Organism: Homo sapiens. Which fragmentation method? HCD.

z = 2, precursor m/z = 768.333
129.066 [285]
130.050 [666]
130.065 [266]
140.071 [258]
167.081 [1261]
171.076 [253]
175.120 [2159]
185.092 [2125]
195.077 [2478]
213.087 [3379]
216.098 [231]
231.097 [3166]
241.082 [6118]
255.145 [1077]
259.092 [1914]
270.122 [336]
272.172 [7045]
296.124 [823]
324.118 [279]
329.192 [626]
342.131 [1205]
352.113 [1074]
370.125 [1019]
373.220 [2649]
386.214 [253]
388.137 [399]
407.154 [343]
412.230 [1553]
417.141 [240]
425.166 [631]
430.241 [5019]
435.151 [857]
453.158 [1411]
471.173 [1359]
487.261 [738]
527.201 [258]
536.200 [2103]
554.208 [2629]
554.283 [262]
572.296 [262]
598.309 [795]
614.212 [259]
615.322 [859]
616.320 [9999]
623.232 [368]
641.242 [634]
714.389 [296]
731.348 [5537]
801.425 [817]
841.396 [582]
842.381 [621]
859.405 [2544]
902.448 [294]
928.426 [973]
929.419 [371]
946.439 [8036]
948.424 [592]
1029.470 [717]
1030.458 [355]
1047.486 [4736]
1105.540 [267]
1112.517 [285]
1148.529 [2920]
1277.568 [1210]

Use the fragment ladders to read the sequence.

Neutral mass 1534.651 Da (precursor m/z 768.333, 2+).

The y ions, taken from the C-terminus, build up from water plus a proton (19.018):
y1 175.120: +156.102 = R
y2 272.172: +97.052 = P
y3 373.220: +101.048 = T
y4 430.241: +57.021 = G
y5 616.320: +186.079 = W
y6 731.348: +115.028 = D
y7 859.405: +128.057 = Q
y8 946.439: +87.034 = S
y9 1047.486: +101.047 = T
y10 1148.529: +101.043 = T
y11 1277.568: +129.039 = E
Last y ion to whole peptide (MH+): 258.09 = possibly E + E

From a start of one proton (1.007), the b ions read from the N-terminal end:
b2 259.092: +258.085 = possibly E + E
b3 388.137: +129.045 = E

Reading, N- to C-terminus: [gap 258.085]ETTSQDWGTPR (unresolved stretches are given as masses).

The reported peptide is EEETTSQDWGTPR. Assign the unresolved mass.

258.085: EE, 258.085 by calculation
Calculated mass 1534.654 Da; observed 1534.651 Da.

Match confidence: confident
What each peak is: 175.120 = y(1) | 216.098 = internal SQ | 231.097 = a(2) | 241.082 = b(2)-H2O | 255.145 = y(2)-NH3 | 259.092 = b(2) | 272.172 = y(2) | 370.125 = b(3)-H2O | 373.220 = y(3) | 388.137 = b(3) | 412.230 = y(4)-H2O | 430.241 = y(4) | 471.173 = b(4)-H2O | 598.309 = y(5)-H2O | 616.320 = y(5) | 731.348 = y(6) | 841.396 = y(7)-H2O | 842.381 = y(7)-NH3 | 859.405 = y(7) | 928.426 = y(8)-H2O | 929.419 = y(8)-NH3 | 946.439 = y(8) | 1029.470 = y(9)-H2O | 1030.458 = y(9)-NH3 | 1047.486 = y(9) | 1148.529 = y(10) | 1277.568 = y(11)